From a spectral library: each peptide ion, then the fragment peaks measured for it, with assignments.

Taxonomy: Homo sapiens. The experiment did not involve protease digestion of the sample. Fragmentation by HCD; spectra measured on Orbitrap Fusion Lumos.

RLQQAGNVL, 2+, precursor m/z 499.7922
768.412; 1.00 "b7"
667.390; 0.56
157.134; 0.36
129.102; 0.26
700.297; 0.25
120.081; 0.21
813.381; 0.21
571.252; 0.21
185.129; 0.21
434.243; 0.19 "b8(2+)"
482.370; 0.19
136.076; 0.19
770.480; 0.18
867.482; 0.18 "b8"
343.234; 0.17
332.164; 0.16
526.309; 0.15 "b4"
584.377; 0.15
185.165; 0.15
654.370; 0.15 "b6"
839.486; 0.14 "a8"
132.102; 0.14 "y1"
597.347; 0.13 "b5"
841.519; 0.13
182.081; 0.13
716.338; 0.12
636.299; 0.11
219.080; 0.10
749.385; 0.09
212.103; 0.09
683.446; 0.09
226.119; 0.09
143.118; 0.09
740.421; 0.08 "a7"
414.671; 0.08
682.288; 0.08
398.251; 0.08 "b3"
215.139; 0.07
869.458; 0.07
159.076; 0.07
507.257; 0.07
240.134; 0.07
159.113; 0.07
243.134; 0.07
231.170; 0.07 "y2"
201.123; 0.07
110.071; 0.07
423.679; 0.07
310.176; 0.06
327.687; 0.06 "b6(2+)"
299.177; 0.06 "b5(2+)"
155.082; 0.06
738.416; 0.06
213.160; 0.06 "y2-H2O"
147.113; 0.06
705.367; 0.06
298.214; 0.06
166.053; 0.06
165.055; 0.05
145.061; 0.05
407.194; 0.05
141.066; 0.05
131.082; 0.05
263.658; 0.05 "b4(2+)"
Probability: 99%